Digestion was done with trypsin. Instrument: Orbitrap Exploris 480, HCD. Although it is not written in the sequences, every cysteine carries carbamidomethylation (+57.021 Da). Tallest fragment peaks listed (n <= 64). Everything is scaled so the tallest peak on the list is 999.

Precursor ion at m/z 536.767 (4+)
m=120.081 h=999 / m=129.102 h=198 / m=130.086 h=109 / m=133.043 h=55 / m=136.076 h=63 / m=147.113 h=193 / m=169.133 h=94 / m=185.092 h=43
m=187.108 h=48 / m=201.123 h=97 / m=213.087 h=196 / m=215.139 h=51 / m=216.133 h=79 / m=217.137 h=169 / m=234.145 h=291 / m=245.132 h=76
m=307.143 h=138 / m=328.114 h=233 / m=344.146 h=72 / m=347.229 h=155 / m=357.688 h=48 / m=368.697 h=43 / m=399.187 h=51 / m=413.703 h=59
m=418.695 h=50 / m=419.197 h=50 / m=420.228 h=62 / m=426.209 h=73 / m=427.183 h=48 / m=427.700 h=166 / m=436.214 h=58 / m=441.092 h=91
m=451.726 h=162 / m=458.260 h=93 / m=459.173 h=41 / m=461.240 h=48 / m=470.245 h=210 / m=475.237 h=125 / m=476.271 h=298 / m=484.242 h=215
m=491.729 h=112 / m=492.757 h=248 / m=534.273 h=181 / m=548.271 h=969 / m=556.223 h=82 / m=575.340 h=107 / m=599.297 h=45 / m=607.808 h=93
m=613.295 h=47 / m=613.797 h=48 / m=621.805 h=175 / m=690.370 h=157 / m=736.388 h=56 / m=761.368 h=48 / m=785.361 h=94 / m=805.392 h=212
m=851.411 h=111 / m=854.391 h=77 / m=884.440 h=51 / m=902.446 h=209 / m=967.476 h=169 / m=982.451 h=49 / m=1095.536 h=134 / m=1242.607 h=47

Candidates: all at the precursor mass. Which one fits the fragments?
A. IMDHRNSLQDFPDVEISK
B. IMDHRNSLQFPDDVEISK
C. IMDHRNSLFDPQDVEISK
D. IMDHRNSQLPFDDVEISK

Option B, IMDHRNSLQFPDDVEISK. b and y ions matched: 14 for A, 19 for B, 12 for C and 15 for D.

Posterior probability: 99%
Explained peaks: 120.081 imm F, 129.102 y1-H2O, 130.086 y1-NH3, 147.113 y1, 185.092 int(PD-CO), 201.123 int(SL), 213.087 int(PD), 216.133 y2-H2O, 217.137 a2, 234.145 y2, 245.132 b2, 328.114 int(PDD), 344.146 int(DVE), 347.229 y3, 418.695 b7-H2O(2+), 419.197 b7-H2O(2+)+i, 427.183 int(PDDV), 427.700 b7(2+), 451.726 y8(2+), 458.260 y4-H2O, 459.173 int(DDVE), 475.237 b8-H2O(2+), 476.271 y4, 484.242 b8(2+), 548.271 b9(2+), 556.223 int(PDDVE), 575.340 y5, 613.295 b10-NH3(2+), 613.797 b10-NH3(2+)+i, 621.805 b10(2+), 690.370 y6, 785.361 b13(2+), 805.392 y7, 854.391 b7, 884.440 y8-H2O, 902.446 y8, 967.476 b8, 1095.536 b9, 1242.607 b10